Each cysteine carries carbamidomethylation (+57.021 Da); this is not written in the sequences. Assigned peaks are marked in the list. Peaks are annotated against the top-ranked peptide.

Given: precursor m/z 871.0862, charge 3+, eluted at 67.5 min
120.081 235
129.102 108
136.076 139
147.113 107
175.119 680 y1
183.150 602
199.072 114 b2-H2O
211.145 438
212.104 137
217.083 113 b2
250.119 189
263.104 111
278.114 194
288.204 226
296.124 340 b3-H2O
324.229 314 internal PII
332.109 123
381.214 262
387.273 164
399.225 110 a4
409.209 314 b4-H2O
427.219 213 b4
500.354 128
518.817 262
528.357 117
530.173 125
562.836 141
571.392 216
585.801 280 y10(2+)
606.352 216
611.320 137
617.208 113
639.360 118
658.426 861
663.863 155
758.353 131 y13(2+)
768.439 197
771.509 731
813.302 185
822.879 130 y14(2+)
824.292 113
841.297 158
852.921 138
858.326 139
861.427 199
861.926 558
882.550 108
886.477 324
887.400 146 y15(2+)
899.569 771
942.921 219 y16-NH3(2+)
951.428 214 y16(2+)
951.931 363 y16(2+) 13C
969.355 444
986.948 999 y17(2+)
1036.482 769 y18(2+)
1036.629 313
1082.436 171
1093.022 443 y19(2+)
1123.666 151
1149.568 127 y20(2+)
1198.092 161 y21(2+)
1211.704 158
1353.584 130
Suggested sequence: ESPIIVAQEETEDANEEAPLRDR, 0.99
Modifications: none
Chemical formula: C108H175N31O44
Calculated mass: 2610.2409 Da
Precursor error: -1.6 ppm
Cleavages seen: 11 of 22
Observed mass: 2610.237 Da
Order not fixed by the main ion series: E1-S2, T11-D13, A14-D22

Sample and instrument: The specimen is from Homo sapiens. Sample conditions: clinical group: histologically normal; time: fetal; material: heart; extract: basic reversed-phase peptide fractionation; method: basic reversed-phase fractionation, LTQ Orbitrap Elite; fraction: 02. Fragmentation used: HCD.